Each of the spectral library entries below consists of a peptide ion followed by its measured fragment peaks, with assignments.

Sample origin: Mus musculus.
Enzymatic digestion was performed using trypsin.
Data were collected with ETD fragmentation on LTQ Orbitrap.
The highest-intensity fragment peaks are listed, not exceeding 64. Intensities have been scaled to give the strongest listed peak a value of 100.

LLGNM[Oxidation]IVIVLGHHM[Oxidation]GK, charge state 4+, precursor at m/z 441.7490
130.086;16 131.094;13(z1) 131.118;16(c1) 165.055;21
178.277;16 300.191;12 301.223;17(c3) 315.215;16
335.160;54 337.157;12 390.195;71(z7++) 415.266;41(c4)
423.201;13 439.730;50(z8++) 444.272;12 452.273;12
472.219;40 493.806;13 496.271;28(z9++) 498.303;20
509.295;11 534.316;36 545.805;27(z10++) 550.348;17
555.805;15 564.641;17 564.976;22 591.320;14
599.329;11 609.278;17 634.835;14 647.388;65(c12++)
656.363;14 666.299;15 675.385;32(c6) 675.865;26(z12++)
715.918;99(c13++) 726.379;11 726.881;13 732.887;12(z13++)
733.389;16(z13++ M+1) 772.459;20 774.453;35(c7) 779.383;13(z7)
780.389;20 797.428;14 800.970;100 817.943;41(c15++)
818.442;62(c15++ M+1) 818.943;77(c15++ M+2) 846.961;18 851.498;11
853.476;27 887.536;59(c8) 986.605;76(c9) 1099.688;15(c10)
1156.709;29(c11) 1294.773;15 1351.729;14(z12+H) 1430.826;11(c13)
1431.833;19(c13 M+1) 1601.938;16 1635.877;14(z15+H) 1637.884;16
P(correct): 0.90